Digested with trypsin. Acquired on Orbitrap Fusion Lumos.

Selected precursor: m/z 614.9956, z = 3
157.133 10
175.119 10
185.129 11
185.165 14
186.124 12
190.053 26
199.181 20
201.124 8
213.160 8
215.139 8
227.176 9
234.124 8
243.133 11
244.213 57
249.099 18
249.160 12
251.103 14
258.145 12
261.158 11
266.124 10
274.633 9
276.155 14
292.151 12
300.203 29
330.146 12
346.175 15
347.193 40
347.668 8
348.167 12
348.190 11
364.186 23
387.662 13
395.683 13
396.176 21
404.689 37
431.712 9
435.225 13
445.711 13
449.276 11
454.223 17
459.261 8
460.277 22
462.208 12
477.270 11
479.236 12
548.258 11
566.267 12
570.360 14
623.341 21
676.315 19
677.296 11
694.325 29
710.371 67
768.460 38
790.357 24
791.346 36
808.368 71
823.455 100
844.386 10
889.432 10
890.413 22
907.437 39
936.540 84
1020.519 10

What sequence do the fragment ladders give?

Taking the precursor at m/z 614.9956 with its charge of 3+, we get a neutral mass of 1841.965 Da.

From a start of water plus a proton (19.018), the y ions read from the C-terminal end:
y2 276.155: +257.137 = a gap that fits E + K, or R + T (order open)
y3 347.193: +71.038 = A
y4 460.277: +113.084 = L/I
y5 623.341: +163.064 = Y
y6 710.371: +87.030 = S
y7 823.455: +113.084 = L/I
y8 936.540: +113.085 = L/I
Whole peptide (MH+) minus the last y ion: 906.43 = a gap of unknown composition

For the b series, read from the N-terminus and start from a proton (1.007):
b2 266.124: +265.117 = a gap that fits H + Q (order open)
b4 479.236: +213.112 = a gap that fits G + R, or N + V (order open)
b5 566.267: +87.031 = S
b6 694.325: +128.058 = Q
b7 808.368: +114.043 = N
b8 907.437: +99.069 = V
b9 1020.519: +113.082 = L/I

From these steps alone: <265.117><213.112>SQNVLLSYLA<257.137>. Mass does not tell L from I, so L stands for either.

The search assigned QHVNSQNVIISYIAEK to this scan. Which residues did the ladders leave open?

Gap 265.117 -> QH (265.117)
Gap 213.112 -> VN (213.111)
Gap 257.137 -> EK (257.138)
The peptide's calculated mass is 1841.964 Da.

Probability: 99%
Annotated peaks: int IA-CO at 157.133, int IA at 185.129, int VI-CO at 185.165, int II-CO at 199.181, int IS at 201.124, int VI at 213.160, int II at 227.176, b2-NH3 at 249.099, int SY at 251.103, y2-H2O at 258.145, b2 at 266.124, b5-H2O++ at 274.633, y2 at 276.155, int ISY-H2O at 346.175, y3 at 347.193, b6++ at 347.668, b3-NH3 at 348.167, int YIA at 348.190, int ISY at 364.186, b7-H2O++ at 395.683, b7-NH3++ at 396.176, b7++ at 404.689, int SYIA at 435.225, b8-NH3++ at 445.711, b8++ at 454.223, y4 at 460.277, b4-NH3 at 462.208, int IISY at 477.270, b4 at 479.236, b5-H2O at 548.258, b5 at 566.267, y5 at 623.341, b6-H2O at 676.315, b6-NH3 at 677.296, b6 at 694.325, y6 at 710.371, b7-H2O at 790.357, b7-NH3 at 791.346, b7 at 808.368, y7 at 823.455, b8-H2O at 889.432, b8-NH3 at 890.413, b8 at 907.437, y8 at 936.540, b9 at 1020.519